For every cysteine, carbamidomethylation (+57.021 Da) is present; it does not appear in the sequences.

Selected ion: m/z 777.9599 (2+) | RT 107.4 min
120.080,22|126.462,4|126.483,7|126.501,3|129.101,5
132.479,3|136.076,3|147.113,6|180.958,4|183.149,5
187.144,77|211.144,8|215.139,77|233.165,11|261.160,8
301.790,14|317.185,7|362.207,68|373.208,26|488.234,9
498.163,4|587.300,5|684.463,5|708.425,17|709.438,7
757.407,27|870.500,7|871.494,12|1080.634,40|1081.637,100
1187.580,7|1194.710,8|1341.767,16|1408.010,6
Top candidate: TIFLPLIGLVDPEK - near certain
Modifications: none | Theoretical neutral mass: 1553.9069 Da | Error: -1.1 ppm | Intensity explained: 64% | Protein match: 26S proteasome regulatory subunit 6A (SMACR_07333, A0A8S8ZH55) | Residues: 152-165 | Observed mass: 1553.905 Da | Residues the ladder does not order: T1-I2, P5-L6, G8-L9, P12-E13
Marked peaks: a2 187.144, b2 215.139, b3 362.207, y10 1080.634, y7 757.407, y3 373.208, F immonium 120.080, internal-IF-CO 233.165, y4 488.234, internal-IF 261.160, internal-LP 211.144, y8 870.500, y1 147.113, internal-LP-CO 183.149, y5 587.300, y1-H2O 129.101

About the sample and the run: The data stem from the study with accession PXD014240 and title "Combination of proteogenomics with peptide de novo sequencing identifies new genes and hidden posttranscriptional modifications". In terms of species, the sample is from Sordaria macrospora. Recorded for this sample: strain: R19027 (wild type); genotype: wild type; genome: PRJNA391581; material: mycelium; time: 7 days; medium: BMM liquid medium; method: trypsin digestion, pH 8. Proteolytic enzyme: trypsin.